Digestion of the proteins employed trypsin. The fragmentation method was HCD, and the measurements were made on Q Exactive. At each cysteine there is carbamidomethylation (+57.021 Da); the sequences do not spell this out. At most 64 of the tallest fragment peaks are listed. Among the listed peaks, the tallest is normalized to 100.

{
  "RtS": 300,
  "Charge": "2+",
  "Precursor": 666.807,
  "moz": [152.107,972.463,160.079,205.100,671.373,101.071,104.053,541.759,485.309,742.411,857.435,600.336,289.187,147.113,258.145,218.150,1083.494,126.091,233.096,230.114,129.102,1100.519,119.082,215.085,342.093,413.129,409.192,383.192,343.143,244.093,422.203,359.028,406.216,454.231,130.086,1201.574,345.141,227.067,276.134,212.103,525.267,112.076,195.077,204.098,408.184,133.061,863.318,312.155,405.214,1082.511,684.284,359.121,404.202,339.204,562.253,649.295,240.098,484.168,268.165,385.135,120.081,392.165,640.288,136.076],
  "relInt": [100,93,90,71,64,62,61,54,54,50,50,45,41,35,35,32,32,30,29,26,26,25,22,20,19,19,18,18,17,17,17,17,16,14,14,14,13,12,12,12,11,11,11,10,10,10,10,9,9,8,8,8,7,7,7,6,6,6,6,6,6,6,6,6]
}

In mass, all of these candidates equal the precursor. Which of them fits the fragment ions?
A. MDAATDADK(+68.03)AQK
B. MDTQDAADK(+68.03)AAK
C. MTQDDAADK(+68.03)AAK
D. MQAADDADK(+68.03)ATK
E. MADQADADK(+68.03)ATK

Option C: MTQDDAADK(+68.03)AAK. Matched b and y ions per candidate: 2 for A, 9 for B, 12 for C, 2 for D and 2 for E.

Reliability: 99%
Peak assignments: imm Q 101.071 | imm M 104.053 | y1-H2O 129.102 | y1-NH3 130.086 | y1 147.113 | a2 205.100 | internal TQ-H2O 212.103 | b2-H2O 215.085 | y2 218.150 | internal TQ 230.114 | b2 233.096 | internal QD 244.093 | internal K(+68.03)A 268.165 | y3 289.187 | internal DK(+68.03) 312.155 | internal K(+68.03)AA 339.204 | b3-H2O 343.143 | internal TQD 345.141 | internal QDD 359.121 | internal ADK(+68.03) 383.192 | internal AADK(+68.03) 454.231 | y4 485.309 | y10-H2O++ 541.759 | y5 600.336 | y6 671.373 | y7 742.411 | y8 857.435 | y9 972.463 | y10-H2O 1082.511 | y10-NH3 1083.494 | y10 1100.519 | y11 1201.574